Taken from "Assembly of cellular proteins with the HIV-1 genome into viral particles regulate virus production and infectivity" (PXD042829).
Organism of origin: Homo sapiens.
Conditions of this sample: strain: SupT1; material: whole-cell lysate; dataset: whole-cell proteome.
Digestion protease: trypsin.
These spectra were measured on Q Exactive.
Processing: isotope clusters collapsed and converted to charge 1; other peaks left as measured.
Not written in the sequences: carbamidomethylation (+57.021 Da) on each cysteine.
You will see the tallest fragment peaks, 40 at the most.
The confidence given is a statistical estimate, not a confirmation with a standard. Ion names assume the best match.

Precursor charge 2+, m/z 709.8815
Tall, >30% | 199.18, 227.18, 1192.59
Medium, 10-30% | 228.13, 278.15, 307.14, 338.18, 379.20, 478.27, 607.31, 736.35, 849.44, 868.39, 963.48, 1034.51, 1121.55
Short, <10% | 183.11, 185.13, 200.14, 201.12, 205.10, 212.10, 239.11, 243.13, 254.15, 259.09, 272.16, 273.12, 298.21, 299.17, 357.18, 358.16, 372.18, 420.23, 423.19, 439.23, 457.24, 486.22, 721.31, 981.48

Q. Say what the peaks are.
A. y(2) (278.15), y(3) (379.20), y(4) (478.27), y(5) (607.31), y(6) (736.35), y(7) (849.44), y(8) (963.48), y(9) (1034.51), y(10) (1121.55), y(11) (1192.59), b(2) (227.18), b(3) (298.21), a(2) (199.18), internal VT-H2O (183.11), internal LA (185.13), internal NL-CO (200.14), internal VT (201.12), internal NL (228.13), internal LE (243.13), internal LAS-H2O (254.15), internal EE (259.09), internal LAS (272.16), internal SAN (273.12), internal ANL (299.17), internal NLE (357.18), internal EEV (358.16), internal LEE (372.18), internal NLEE (486.22)

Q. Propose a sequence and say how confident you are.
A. LLASANLEEVTMK
ID confidence: 0.99

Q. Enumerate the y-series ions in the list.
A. y2, y3, y4, y5, y6, y7, y8, y9, y10 and y11.